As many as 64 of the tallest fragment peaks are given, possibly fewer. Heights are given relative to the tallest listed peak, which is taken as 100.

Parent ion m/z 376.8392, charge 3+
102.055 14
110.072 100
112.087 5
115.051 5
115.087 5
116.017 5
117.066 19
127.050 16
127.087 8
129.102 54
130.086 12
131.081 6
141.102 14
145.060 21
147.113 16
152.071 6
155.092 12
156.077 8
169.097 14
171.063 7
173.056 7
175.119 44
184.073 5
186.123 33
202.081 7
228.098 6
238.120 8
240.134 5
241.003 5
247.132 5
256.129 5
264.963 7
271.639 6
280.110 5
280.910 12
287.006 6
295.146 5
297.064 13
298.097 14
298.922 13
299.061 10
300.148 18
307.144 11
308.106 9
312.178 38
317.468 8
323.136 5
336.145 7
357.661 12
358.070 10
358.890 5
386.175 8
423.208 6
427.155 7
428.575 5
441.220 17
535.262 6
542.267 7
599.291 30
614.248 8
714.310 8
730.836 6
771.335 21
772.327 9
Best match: GSNVGDGTEHR (very high)
Modifications: none
Monoisotopic mass: 1127.4956 Da
Error: +0.2 ppm
Matched intensity: 49%
Cleavages seen: 8 of 10
Residues the ladder does not order: G1-S2, N3-V4
Labelled peaks:
102.055 14 Imm-E
110.072 100 Imm-H
112.087 5 Imm-R-NH3
115.051 5 unknown
115.087 5 unknown
116.017 5 unknown
117.066 19 a_2+
127.050 16 b_2-H2O+
127.087 8 unknown
129.102 54 unknown
130.086 12 unknown
131.081 6 unknown
141.102 14 unknown
145.060 21 b_2+
147.113 16 unknown
152.071 6 unknown
155.092 12 unknown
156.077 8 unknown
169.097 14 unknown
171.063 7 unknown
173.056 7 int(GD)
175.119 44 y_1+
184.073 5 int(SN-H2O)
186.123 33 unknown
202.081 7 int(SN)
228.098 6 unknown
238.120 8 unknown
240.134 5 unknown
241.003 5 unknown
247.132 5 unknown
256.129 5 unknown
264.963 7 unknown
271.639 6 y_4++
280.110 5 unknown
280.910 12 unknown
287.006 6 unknown
295.146 5 unknown
297.064 13 unknown
298.097 14 unknown
298.922 13 unknown
299.061 10 unknown
300.148 18 y_5++
307.144 11 unknown
308.106 9 unknown
312.178 38 y_2+
317.468 8 unknown
323.136 5 unknown
336.145 7 unknown
357.661 12 y_6++
358.070 10 unknown
358.890 5 unknown
386.175 8 y_7++
423.208 6 y_3-H2O+
427.155 7 unknown
428.575 5 unknown
441.220 17 y_3+
535.262 6 unknown
542.267 7 y_4+
599.291 30 y_5+
614.248 8 unknown
714.310 8 y_6+
730.836 6 unknown
771.335 21 y_7+
772.327 9 unknown

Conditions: The sample is from Arabidopsis thaliana. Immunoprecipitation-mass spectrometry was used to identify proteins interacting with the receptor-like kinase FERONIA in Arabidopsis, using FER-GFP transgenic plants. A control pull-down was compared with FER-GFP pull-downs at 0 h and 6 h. The sample: genotype: FER-GFP transgenic; treatment: FER-GFP pull-down. The digest was prepared with trypsin. Setup: Q Exactive Plus, HCD.